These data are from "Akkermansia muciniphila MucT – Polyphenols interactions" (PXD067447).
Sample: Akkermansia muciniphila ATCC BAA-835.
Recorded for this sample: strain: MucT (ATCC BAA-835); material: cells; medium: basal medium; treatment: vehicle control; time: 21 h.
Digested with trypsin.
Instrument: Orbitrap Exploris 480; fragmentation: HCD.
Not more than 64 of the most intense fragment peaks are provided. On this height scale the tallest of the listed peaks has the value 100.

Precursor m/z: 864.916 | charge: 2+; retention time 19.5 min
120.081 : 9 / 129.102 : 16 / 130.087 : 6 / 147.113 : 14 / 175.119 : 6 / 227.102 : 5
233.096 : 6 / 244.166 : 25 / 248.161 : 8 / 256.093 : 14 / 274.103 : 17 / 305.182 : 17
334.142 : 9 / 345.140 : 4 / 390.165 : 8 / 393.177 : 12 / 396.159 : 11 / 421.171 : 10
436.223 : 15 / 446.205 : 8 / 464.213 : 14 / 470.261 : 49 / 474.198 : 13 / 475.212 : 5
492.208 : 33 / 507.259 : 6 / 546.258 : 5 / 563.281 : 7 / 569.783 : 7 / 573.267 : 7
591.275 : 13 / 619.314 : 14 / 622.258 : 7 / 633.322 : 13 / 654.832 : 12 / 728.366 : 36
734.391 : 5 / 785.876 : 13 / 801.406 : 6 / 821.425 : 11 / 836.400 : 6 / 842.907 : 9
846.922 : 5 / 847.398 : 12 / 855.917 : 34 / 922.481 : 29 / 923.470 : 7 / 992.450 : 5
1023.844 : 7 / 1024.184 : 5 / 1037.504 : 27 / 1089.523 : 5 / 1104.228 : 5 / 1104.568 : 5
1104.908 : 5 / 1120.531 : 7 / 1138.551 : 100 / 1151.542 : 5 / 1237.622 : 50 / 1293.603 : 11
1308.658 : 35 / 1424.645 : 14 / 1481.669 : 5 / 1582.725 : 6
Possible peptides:
* GTDFAVTDTSRAAMGTK: 99%
Mods: none | Share of listed intensity explained: 75% | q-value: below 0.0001 | From protein: GreA/GreB family elongation factor (Amuc_0531, B2UNZ9) | Residues: 529-545 | Observed mass: 1727.817 Da | Residues the ladder does not order: none
Assignments:
120.08  immonium F
129.10  y1-H2O
130.09  y1-NH3
147.11  y1
248.16  y2
256.09  b3-H2O
274.10  b3
305.18  y3
334.14  internal-DFA
393.18  a4
421.17  b4
436.22  y4
464.21  a5
474.20  b5-H2O
492.21  b5
507.26  y5
563.28  a6
569.78  y11 2+
573.27  b6-H2O
591.28  b6
619.31  y12 2+
654.83  y13 2+
728.37  y14 2+
734.39  y7
785.88  y15 2+
821.43  y8
836.40  y16 2+
855.92  prec-H2O 2+
922.48  y9
1037.50  y10
1120.53  y11-H2O
1138.55  y11
1151.54  b11
1237.62  y12
1293.60  b13
1308.66  y13
1424.65  b14
1481.67  b15
1582.73  b16